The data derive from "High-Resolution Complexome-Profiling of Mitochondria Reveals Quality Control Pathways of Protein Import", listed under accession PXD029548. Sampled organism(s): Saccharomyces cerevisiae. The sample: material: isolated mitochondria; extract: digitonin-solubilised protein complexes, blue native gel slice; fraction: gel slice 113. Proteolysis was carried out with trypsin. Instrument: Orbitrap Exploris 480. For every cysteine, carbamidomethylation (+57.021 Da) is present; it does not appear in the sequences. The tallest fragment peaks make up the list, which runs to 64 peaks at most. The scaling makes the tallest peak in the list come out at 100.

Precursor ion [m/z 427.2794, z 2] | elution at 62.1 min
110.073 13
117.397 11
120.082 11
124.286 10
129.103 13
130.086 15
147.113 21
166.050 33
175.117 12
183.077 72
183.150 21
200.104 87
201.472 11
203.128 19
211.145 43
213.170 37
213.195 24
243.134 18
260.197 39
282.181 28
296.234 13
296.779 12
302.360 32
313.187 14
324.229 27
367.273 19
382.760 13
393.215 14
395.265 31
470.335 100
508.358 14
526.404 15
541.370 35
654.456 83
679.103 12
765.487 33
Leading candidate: AQLAPLIK (prob. 0.99)
Mods: none
Matched intensity: 66%
Bonds covered: 5 of 7
Precursor neutral mass: 852.544 Da
Labelled peaks: y1 (147.113), y2 (260.197), y4 (470.335), y5 (541.370), y6 (654.456), b2 (200.104), b3 (313.187), y1-H2O (129.103), y1-NH3 (130.086), y7-NH3 (765.487), b2-NH3 (183.077), int(PL-CO) (183.150), int(PL) (211.145), int(LAP) (282.181), int(PLI) (324.229), int(LAPL) (395.265)